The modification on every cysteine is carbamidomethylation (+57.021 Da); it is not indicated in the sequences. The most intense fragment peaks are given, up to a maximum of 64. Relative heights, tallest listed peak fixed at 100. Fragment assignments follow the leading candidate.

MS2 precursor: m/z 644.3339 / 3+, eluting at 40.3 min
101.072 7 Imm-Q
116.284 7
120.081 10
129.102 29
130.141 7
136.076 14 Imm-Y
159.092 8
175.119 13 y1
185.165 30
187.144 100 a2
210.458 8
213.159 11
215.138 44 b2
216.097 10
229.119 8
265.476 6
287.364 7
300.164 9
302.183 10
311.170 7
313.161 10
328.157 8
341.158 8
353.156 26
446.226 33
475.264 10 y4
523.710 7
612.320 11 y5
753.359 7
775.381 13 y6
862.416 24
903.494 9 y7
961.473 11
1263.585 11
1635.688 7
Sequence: TILVELDDEKYHQTAR
ID confidence: probable
Modified residues: none
Formula: C84H135N23O29
Calculated mass: 1929.9796 Da
Precursor mass error: +0.1 ppm
Explained intensity: 41%
Measured neutral mass: 1929.980 Da
Order not fixed by the main ion series: T1-I2, L3-E9, Q13-A15

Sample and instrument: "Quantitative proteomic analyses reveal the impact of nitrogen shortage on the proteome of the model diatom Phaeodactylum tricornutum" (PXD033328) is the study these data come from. The biological material was derived from Phaeodactylum tricornutum. Recorded for this sample: strain: Pt1 CCMP2561; material: cells; time: 7 days. Protease: trypsin. Instrument = Q Exactive HF; fragmentation = HCD.